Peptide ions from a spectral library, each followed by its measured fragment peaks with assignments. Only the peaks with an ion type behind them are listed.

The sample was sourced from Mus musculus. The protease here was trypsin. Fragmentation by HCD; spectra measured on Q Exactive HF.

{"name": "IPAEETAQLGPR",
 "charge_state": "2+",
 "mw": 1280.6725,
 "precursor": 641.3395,
 "mz": [158.092, 175.118, 183.149, 211.143, 268.164, 272.172, 298.139, 329.194, 427.180, 442.274, 570.332, 584.799, 742.417, 871.458, 1000.499, 1071.536, 1168.587],
 "intensity": [0.06, 0.57, 0.23, 0.19, 0.11, 0.11, 0.38, 0.23, 0.16, 0.17, 0.15, 0.45, 0.49, 0.52, 0.84, 1.00, 0.31],
 "ion": ["y_1-17", "y_1", "a_2", "b_2", "int. LGP", "y_2", "int. PAE", "y_3", "int. PAEE", "y_4", "y_5", "y_11^2", "y_7", "y_8", "y_9", "y_10", "y_11"]}
ID confidence: 0.99

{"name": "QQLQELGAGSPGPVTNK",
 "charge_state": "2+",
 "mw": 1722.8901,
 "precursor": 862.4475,
 "mz": [129.065, 129.102, 147.113, 240.096, 242.148, 257.123, 258.107, 353.180, 362.202, 370.205, 480.251, 712.392, 799.439, 856.453, 984.507, 1097.597, 1226.637],
 "intensity": [0.14, 0.66, 0.12, 0.29, 0.13, 0.50, 0.13, 0.23, 0.21, 0.12, 0.14, 1.00, 0.18, 0.16, 0.63, 0.21, 0.21],
 "ion": ["int. GA", "y_1-18", "y_1", "b_2-17", "int. QL", "b_2", "int. QE", "b_3-17", "y_3", "b_3", "b_4-18", "y_7", "y_8", "y_9", "y_11", "y_12", "y_13"]}
ID confidence: 0.99

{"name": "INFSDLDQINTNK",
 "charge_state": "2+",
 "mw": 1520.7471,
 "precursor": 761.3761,
 "mz": [120.080, 129.102, 130.086, 147.112, 200.139, 207.111, 211.107, 216.096, 228.133, 234.122, 235.108, 244.091, 261.154, 262.116, 362.200, 375.202, 476.243, 589.326, 717.383, 815.390, 832.409, 945.503, 1060.514, 1147.551, 1294.612],
 "intensity": [0.99, 0.63, 0.14, 0.30, 0.16, 0.06, 0.19, 0.05, 1.00, 0.21, 0.06, 0.06, 0.14, 0.07, 0.20, 0.08, 0.39, 0.15, 0.08, 0.05, 0.24, 0.17, 0.19, 0.40, 0.26],
 "ion": ["Imm-F", "y_1-18", "y_1-17", "y_1", "a_2", "int. FS-28", "b_2-17", "int. NT", "b_2", "int. NF-28", "int. FS", "int. DQ", "y_2", "int. NF", "y_3", "b_3", "y_4", "y_5", "y_6", "y_7-17", "y_7", "y_8", "y_9", "y_10", "y_11"]}
ID confidence: 0.99

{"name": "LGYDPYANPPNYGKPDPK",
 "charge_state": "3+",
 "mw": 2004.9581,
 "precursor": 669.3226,
 "mz": [129.102, 130.086, 136.075, 143.117, 147.112, 171.112, 226.154, 244.164, 332.160, 334.173, 336.118, 376.148, 438.230, 447.186, 449.201, 556.788, 657.329, 1015.514, 1112.572, 1226.624],
 "intensity": [0.47, 0.12, 0.76, 0.06, 0.23, 0.12, 0.17, 1.00, 0.12, 0.03, 0.13, 0.04, 0.06, 0.06, 0.12, 0.11, 0.17, 0.11, 0.27, 0.03],
 "ion": ["y_1-18", "y_1-17", "Imm-Y", "a_2", "y_1", "b_2", "y_2-18", "y_2", "int. PYA", "b_3", "int. GYD", "int. YDP", "y_4-18", "int. DPYA", "b_4", "y_10^2", "int. PPNYGK", "y_9", "y_10", "y_11"]}
ID confidence: 0.99